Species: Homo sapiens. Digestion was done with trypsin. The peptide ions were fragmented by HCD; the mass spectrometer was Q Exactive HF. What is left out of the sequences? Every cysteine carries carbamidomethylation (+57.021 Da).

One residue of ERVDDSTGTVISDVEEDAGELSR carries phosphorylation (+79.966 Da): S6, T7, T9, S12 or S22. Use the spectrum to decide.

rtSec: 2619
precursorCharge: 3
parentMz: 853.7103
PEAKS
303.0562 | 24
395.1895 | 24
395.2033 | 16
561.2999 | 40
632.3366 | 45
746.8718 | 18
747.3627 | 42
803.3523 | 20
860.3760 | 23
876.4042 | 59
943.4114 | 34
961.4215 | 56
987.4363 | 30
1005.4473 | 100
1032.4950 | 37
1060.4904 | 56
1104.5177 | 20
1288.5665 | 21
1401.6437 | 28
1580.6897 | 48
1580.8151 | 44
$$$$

Modification at S12 explains b9 at 961.4215 and b10 at 1060.4904; modification at T9 does not. ion(s): b8 at 860.3760, b9 at 961.4215 and b10 at 1060.4904 | fits: S12 | does not fit: T7. S12 fits b8 at 860.3760, b9 at 961.4215 and b10 at 1060.4904; the alternative, S6, fails to. S12 carries the modification: ERVDDSTGTVIS[Phospho]DVEEDAGELSR.

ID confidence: 0.99
Annotated peaks: 561.2999 (y5); 632.3366 (y6); 747.3627 (y7); 803.3523 (b7); 860.3760 (b8); 876.4042 (y8); 943.4114 (b9-H2O); 961.4215 (b9); 987.4363 (y9-H2O); 1005.4473 (y9); 1032.4950 (a10); 1060.4904 (b10); 1104.5177 (y10); 1288.5665 (y12-H3PO4); 1401.6437 (y13-H3PO4); 1580.6897 (y14-H2O)